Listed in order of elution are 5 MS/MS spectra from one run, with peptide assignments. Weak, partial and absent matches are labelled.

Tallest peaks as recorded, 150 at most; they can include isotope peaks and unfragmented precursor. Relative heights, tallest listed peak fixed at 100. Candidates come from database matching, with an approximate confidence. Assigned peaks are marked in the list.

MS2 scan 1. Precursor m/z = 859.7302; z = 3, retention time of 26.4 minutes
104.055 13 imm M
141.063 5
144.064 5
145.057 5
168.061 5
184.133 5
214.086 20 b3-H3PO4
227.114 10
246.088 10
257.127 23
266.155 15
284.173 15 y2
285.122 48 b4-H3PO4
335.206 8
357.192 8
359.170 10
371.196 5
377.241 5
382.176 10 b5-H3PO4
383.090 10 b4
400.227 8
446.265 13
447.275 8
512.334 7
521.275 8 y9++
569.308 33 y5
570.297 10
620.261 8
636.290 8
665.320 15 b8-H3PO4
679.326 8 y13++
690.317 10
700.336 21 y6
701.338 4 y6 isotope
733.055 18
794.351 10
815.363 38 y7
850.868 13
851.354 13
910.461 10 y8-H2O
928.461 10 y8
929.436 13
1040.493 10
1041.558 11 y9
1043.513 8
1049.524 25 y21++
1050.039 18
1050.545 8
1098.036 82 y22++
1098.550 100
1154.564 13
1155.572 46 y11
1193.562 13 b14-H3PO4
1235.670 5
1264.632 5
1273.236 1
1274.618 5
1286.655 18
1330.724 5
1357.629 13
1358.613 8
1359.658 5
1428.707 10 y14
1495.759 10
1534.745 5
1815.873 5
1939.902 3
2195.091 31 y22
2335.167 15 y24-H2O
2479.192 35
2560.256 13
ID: S(ph)GSAPPSVEGSLAAMGGLLDMPTSHK
Posterior probability: 0.55
Other contenders: SGS(ph)APPSVEGSLAAMGGLLDMPTSHK [0.40]
Precursor neutral mass: 2576.169 Da

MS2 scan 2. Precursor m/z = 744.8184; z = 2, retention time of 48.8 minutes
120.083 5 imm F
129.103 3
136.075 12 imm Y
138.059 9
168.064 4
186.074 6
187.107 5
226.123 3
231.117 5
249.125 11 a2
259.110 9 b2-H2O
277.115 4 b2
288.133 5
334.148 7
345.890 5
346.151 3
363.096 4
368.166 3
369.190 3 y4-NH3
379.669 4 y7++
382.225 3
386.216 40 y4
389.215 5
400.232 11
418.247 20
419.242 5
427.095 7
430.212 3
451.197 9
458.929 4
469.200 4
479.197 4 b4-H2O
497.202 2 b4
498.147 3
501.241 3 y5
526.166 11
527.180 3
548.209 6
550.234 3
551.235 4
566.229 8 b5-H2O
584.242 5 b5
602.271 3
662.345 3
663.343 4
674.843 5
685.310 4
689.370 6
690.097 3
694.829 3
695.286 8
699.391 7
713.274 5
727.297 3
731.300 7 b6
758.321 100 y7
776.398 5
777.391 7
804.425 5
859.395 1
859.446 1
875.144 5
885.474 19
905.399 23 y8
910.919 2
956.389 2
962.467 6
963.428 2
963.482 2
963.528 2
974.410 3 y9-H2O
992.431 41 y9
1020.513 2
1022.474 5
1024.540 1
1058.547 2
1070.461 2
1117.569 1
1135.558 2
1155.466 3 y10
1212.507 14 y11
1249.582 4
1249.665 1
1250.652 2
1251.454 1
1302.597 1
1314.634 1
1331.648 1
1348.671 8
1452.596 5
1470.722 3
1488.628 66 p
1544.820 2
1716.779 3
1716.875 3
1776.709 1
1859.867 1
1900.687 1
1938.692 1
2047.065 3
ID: EFGYSFPC(cam)DGPGR
Posterior probability: 0.90
Bond coverage: 7 of 12 | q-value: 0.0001 | Precursor neutral mass: 1487.622 Da | Order taken from the database: E1-F2, P7-C8, G10-R13

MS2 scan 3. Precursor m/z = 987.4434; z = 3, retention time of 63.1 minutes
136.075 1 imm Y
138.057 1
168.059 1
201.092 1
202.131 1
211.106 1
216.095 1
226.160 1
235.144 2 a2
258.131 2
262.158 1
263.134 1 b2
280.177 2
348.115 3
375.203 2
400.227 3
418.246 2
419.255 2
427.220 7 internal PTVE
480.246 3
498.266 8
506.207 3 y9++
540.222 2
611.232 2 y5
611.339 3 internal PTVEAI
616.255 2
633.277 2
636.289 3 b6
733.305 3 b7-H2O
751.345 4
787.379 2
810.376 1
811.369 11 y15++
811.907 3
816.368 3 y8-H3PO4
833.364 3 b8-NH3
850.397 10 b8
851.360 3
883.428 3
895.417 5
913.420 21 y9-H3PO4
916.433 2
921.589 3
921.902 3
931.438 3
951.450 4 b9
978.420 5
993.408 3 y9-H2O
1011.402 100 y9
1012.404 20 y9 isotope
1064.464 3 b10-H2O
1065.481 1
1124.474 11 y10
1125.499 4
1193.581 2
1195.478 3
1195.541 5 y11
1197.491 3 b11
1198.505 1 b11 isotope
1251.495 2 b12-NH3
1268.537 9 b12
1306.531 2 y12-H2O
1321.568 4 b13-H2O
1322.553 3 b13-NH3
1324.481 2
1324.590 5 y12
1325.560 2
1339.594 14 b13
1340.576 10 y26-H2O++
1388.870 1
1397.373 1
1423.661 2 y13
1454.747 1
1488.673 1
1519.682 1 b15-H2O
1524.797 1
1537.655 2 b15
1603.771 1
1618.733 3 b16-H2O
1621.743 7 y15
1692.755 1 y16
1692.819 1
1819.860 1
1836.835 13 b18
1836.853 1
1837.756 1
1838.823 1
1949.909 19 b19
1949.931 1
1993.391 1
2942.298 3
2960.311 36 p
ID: VYNTSADVTMDAAPTVEAIPSTDAS(ph)PEK
Posterior probability: 0.95
Bond coverage: 13 of 27 | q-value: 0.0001 | Precursor neutral mass: 2959.308 Da | Order taken from the database: V1-Y2, N3-A6, D7-V8, M10-D11, P14-T15, P20-D23, A24-K28

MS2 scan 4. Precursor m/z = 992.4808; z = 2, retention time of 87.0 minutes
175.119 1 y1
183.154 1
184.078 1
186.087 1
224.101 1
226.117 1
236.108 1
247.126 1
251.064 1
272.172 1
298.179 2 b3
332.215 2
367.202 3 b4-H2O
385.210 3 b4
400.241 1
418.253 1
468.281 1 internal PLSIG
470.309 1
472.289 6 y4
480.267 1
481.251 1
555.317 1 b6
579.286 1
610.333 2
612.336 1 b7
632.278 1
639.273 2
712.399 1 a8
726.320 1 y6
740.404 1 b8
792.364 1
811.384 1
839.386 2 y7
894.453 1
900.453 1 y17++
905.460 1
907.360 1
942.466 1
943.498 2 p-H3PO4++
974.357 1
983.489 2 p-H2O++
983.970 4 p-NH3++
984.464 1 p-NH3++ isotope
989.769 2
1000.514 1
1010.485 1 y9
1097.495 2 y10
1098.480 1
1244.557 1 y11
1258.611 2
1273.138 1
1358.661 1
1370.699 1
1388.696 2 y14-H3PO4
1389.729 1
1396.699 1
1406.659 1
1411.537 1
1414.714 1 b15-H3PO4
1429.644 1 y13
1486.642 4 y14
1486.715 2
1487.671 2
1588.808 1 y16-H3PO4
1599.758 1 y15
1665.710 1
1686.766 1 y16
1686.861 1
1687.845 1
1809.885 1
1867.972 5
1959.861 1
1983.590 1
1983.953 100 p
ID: SPLSIGGQFSNGLSS(ph)PSLR
Posterior probability: 0.80
Other contenders: SPLSIGGQFSNGLS(ph)SPSLR [0.20]
Precursor neutral mass: 1982.947 Da

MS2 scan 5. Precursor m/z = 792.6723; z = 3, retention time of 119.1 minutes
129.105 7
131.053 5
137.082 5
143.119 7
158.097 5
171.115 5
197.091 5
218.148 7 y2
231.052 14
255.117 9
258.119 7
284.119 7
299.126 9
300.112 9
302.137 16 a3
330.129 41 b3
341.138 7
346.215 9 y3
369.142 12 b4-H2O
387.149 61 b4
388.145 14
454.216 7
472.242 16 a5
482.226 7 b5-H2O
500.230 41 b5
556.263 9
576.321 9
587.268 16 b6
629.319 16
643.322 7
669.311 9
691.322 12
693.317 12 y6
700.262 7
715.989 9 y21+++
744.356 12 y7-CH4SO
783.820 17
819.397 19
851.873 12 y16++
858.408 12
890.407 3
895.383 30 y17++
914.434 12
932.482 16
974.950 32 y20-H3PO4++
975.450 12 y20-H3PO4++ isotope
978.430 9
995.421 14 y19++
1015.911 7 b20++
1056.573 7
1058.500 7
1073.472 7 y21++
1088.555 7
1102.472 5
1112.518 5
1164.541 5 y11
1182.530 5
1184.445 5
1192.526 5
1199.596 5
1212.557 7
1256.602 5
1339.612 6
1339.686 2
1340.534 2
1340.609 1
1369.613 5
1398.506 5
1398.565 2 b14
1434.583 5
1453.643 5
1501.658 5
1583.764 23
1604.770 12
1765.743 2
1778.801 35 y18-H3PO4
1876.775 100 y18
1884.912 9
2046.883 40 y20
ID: DDVGISSGS(ph)GTRGELGDM(ox)AEQAK
Posterior probability: 0.55
Other contenders: DDVGISSGSGT(ph)RGELGDM(ox)AEQAK [0.20]; DDVGISS(ph)GSGTRGELGDM(ox)AEQAK [0.20]
Precursor neutral mass: 2374.995 Da

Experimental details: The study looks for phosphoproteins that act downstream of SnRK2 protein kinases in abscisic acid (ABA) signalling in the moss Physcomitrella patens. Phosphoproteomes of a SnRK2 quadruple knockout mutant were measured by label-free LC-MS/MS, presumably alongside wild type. Sample conditions: organism: Physcomitrella patens. Digestion protease: trypsin. Data acquired on TripleTOF 5600.